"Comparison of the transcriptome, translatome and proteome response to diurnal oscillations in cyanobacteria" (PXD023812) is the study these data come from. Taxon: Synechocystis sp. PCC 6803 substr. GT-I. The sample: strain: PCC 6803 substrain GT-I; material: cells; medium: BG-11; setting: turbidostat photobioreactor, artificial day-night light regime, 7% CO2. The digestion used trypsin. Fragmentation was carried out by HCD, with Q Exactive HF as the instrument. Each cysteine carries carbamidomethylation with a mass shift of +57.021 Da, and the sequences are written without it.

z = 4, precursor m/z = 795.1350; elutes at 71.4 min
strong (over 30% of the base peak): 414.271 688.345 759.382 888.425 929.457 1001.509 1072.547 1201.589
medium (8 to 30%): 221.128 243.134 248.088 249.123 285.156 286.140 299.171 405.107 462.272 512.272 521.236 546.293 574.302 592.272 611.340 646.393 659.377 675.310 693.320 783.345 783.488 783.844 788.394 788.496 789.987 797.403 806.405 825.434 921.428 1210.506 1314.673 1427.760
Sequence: FTSGQATIDCEAANVGQLIEALEANCPGIK 0.99
Mods: only the fixed ones
Formula: C134H217N37O48S2
Precursor mass error: -0.3 ppm
Matched intensity: 72%
Organism: Synechocystis sp.
Neutral mass: 3176.511 Da
Residues the ladder does not order: F1-T2, S3-Q5, C10-E11, A12-Q17, P27-K30
Peaks accounted for: 414.27 y4 | 574.30 y5 | 688.35 y6 | 759.38 y7 | 888.43 y8 | 1001.51 y9 | 1072.55 y10 | 1201.59 y11 | 1314.67 y12 | 1427.76 y13 | 249.12 b2 | 521.24 b5 | 592.27 b6 | 693.32 b7 | 806.41 b8 | 921.43 b9 | 1210.51 b11 | 675.31 b7-H2O | 788.39 b8-H2O | 221.13 a2 | 243.13 int. IE | 285.16 int. ANV | 299.17 int. GQL | 405.11 int. DCE